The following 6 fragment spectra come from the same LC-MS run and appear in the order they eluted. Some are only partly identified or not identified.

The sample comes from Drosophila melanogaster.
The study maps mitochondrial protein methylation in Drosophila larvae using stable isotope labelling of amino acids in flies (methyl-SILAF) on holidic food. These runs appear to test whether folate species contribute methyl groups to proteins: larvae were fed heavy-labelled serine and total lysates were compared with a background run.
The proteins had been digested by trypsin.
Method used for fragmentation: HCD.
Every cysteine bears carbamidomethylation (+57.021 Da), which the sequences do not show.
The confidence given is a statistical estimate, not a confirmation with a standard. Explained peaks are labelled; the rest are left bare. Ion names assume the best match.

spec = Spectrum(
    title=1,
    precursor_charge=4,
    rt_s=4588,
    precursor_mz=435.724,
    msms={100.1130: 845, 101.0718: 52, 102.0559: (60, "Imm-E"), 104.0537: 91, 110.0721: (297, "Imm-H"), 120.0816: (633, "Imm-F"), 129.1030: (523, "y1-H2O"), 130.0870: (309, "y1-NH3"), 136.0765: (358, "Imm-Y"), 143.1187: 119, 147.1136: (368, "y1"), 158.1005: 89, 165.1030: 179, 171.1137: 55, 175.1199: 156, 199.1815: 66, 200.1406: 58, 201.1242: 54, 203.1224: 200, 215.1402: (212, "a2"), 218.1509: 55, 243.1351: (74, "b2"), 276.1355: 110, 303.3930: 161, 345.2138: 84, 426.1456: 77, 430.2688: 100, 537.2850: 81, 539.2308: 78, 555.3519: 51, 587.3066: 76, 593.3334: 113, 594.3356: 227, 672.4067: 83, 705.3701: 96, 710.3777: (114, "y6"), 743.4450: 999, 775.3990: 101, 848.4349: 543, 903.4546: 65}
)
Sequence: LEGTKDFTHGETYIK with an M+1 precursor
How sure: 60%
Measured neutral mass: 1738.867 Da (M+1 peak)

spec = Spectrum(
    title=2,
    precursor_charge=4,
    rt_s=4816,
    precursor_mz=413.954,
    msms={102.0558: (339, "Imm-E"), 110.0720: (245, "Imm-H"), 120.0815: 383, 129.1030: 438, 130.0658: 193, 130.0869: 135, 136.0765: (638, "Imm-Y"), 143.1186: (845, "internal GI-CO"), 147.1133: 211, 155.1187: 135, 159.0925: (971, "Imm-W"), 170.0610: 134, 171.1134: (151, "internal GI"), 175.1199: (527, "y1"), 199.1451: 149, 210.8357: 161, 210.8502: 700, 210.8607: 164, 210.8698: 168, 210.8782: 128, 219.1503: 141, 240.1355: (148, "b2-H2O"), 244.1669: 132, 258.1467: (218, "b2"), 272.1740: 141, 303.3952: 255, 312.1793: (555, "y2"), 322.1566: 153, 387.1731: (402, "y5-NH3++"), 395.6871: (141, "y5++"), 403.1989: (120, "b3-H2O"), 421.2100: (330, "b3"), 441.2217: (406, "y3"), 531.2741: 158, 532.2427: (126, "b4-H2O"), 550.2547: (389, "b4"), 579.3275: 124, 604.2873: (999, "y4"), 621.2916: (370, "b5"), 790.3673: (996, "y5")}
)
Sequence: KEYEAAGIWYEHR with an M+1 precursor
How sure: 99%
Molecular formula: C76H106N20O22 | Measured neutral mass: 1651.787 Da (M+1 peak)

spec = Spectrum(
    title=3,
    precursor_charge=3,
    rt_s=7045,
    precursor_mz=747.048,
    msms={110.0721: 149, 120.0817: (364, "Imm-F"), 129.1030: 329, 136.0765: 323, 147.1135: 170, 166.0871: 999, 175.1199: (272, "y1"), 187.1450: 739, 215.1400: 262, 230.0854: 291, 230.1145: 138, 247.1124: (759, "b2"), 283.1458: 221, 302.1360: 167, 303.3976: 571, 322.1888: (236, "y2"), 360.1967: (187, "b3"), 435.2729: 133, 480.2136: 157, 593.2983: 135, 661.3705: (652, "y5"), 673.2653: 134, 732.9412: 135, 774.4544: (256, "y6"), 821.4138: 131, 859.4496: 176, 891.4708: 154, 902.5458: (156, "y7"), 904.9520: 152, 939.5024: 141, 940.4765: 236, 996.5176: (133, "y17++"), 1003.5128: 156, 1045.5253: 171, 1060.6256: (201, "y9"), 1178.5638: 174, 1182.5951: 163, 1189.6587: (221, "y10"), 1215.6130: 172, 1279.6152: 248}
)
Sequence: VM[Oxidation]IATQEEMESAKLPLEFR with an M+1 precursor
How sure: 98%
Molecular formula: C97H160N24O32S2 | Measured neutral mass: 2238.122 Da (M+1 peak)

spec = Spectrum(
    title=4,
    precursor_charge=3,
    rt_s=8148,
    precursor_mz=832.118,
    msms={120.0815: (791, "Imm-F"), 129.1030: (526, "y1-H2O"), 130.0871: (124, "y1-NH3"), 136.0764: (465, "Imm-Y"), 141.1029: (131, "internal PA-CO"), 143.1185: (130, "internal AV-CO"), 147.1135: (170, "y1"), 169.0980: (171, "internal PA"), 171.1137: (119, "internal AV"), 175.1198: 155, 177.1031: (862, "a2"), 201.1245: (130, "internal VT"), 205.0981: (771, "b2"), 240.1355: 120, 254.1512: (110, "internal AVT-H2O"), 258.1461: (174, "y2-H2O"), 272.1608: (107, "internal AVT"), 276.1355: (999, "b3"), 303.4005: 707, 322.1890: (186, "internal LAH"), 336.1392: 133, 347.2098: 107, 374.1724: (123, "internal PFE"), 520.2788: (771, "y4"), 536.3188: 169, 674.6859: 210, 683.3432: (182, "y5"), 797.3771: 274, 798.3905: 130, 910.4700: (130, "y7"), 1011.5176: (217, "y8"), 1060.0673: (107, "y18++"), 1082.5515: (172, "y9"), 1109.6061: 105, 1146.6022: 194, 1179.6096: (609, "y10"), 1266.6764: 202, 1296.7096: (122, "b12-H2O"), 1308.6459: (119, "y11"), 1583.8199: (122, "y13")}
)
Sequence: GFAVTLAHIFKEPATINYPFEK with an M+1 precursor
How sure: 99%
Molecular formula: C120H177N27O31 | Measured neutral mass: 2493.332 Da (M+1 peak)

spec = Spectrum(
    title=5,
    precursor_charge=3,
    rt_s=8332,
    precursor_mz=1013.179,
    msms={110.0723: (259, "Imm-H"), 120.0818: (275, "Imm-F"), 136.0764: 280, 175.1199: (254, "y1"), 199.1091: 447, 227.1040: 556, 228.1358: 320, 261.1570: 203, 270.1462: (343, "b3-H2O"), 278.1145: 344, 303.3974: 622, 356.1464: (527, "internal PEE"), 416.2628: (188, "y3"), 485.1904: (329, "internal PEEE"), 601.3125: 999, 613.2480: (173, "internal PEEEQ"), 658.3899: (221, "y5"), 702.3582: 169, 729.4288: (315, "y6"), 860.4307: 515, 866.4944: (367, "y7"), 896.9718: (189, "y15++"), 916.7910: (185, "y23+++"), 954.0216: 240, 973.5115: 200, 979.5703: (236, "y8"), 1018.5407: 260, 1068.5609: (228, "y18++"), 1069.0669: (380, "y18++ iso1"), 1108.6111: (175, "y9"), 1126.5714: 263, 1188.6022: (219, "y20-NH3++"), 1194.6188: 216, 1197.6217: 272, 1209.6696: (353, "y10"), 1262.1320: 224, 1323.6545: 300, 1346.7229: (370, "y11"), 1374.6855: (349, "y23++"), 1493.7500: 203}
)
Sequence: SSIPEEEQTEIFAEVHTELHALELQR with an M+2 precursor
How sure: 90%
Molecular formula: C132H207N35O47 | Measured neutral mass: 3036.515 Da (M+2 peak)

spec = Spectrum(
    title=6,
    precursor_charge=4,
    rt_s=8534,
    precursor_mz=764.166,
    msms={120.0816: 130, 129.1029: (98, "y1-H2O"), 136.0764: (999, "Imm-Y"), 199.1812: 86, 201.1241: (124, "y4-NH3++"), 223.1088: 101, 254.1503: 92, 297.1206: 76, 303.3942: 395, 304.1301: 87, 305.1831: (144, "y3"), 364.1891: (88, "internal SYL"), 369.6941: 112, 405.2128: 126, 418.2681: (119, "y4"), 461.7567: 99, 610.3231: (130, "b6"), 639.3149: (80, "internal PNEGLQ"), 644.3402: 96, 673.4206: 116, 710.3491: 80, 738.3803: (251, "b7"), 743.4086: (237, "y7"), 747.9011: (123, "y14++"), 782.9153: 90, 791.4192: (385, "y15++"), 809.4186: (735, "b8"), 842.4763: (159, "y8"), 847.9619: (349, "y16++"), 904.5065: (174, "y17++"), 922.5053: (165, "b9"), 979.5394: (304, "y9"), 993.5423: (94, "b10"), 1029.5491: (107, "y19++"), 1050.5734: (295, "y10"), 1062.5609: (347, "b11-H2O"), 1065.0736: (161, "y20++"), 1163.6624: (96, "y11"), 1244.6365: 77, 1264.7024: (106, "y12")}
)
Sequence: VPNEGLQAIASYLLSTETLAHVSTHLGTK with an M+3 precursor
How sure: 95%
Molecular formula: C135H220N36O44 | Measured neutral mass: 3052.635 Da (M+3 peak)